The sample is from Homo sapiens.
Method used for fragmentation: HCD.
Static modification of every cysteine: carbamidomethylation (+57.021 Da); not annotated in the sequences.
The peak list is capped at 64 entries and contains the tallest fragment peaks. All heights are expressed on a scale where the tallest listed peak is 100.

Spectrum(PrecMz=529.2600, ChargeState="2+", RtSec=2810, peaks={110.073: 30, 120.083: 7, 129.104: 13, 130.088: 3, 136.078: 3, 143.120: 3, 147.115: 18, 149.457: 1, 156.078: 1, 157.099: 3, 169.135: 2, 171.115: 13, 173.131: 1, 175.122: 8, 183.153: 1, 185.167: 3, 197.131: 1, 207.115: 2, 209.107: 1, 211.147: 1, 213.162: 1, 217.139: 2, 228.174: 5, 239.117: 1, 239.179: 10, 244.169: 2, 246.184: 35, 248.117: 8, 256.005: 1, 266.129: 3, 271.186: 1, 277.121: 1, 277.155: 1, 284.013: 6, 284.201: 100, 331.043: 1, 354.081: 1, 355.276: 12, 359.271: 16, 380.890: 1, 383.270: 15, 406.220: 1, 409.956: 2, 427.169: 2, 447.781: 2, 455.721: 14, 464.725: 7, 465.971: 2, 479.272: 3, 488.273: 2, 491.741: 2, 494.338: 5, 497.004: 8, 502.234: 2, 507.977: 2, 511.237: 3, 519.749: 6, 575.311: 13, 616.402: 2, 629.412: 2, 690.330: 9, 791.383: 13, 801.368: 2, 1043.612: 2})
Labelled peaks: {"H immonium": 110.073, "y1-H2O": 129.104, "y1-NH3": 130.088, "y1": 147.115, "a2": 239.117, "y2": 246.184, "y3": 359.271}
Call: HETDTN[+0.9840]IVK (leaning); alternatively HETDTNIVK picked at isotope +1 (doubtful)
A deamidated peptide is hard to tell from a heavier isotope of the unmodified one.